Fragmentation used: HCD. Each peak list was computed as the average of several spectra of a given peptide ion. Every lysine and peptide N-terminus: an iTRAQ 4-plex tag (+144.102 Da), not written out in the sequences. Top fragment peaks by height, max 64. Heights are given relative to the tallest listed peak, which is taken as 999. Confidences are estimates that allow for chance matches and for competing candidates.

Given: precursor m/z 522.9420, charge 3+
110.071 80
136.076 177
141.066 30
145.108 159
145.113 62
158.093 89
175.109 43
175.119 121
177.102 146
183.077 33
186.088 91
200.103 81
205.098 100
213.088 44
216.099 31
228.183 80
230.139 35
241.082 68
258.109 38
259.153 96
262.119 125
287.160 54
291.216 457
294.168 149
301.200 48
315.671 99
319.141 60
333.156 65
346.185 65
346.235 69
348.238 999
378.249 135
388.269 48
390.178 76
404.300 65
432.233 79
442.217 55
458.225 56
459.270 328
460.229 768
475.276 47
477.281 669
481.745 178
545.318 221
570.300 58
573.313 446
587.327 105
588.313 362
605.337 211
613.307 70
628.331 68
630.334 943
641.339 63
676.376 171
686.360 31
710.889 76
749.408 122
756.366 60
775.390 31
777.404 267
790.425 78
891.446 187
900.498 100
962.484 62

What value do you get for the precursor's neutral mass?
Multiplying (m/z − 1.00728) by 3 gives a neutral mass of 1565.804 Da.

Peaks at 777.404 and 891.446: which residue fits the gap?
With a residue mass of 114.043, asparagine (N) matches the gap of 114.042.

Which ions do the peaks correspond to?
291.216 [y1 +K]; 348.238 [y2 +G]; 477.281 [y3 +E]; 605.337 [y4 +Q]; 676.376 [y5 +A]; 790.425 [y6 +N]; 259.153 [b1 +N]; 346.185 [b2 +S]; 460.229 [b3 +N]; 573.313 [b4 +I]; 630.334 [b5 +G]; 777.404 [b6 +F]; 891.446 [b7 +N]; 962.484 [b8 +A]; 459.270 [y3-18]; 230.139 [y3-18^2+]; 587.327 [y4-18]; 588.313 [y4-17]; 294.168 [y4-18^2+]; 442.217 [b3-18]; 613.307 [b5-17]; 432.233 [a3]; 545.318 [a4]; 749.408 [a6]; 158.093 [internal-NA-28]; 177.102 [internal-GF-28]; 186.088 [internal-NA]; 200.103 [internal-AQ]; 205.098 [internal-GF]; 258.109 [internal-QE]; 262.119 [internal-FN]; 319.141 [internal-GFN]; 333.156 [internal-FNA]; 390.178 [internal-GFNA]; 145.108 [cleaved tag]

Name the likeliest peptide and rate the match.
- NSNIGFNAQEGK, 0.99

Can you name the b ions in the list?
b1, b2, b3, b4, b5, b6, b7 and b8.

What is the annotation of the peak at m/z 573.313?
At m/z 573.313 the ion is b4, which denotes the first 4 residues (NSNI), charge 1+.

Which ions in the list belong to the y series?
y1, y2, y3, y4, y5 and y6.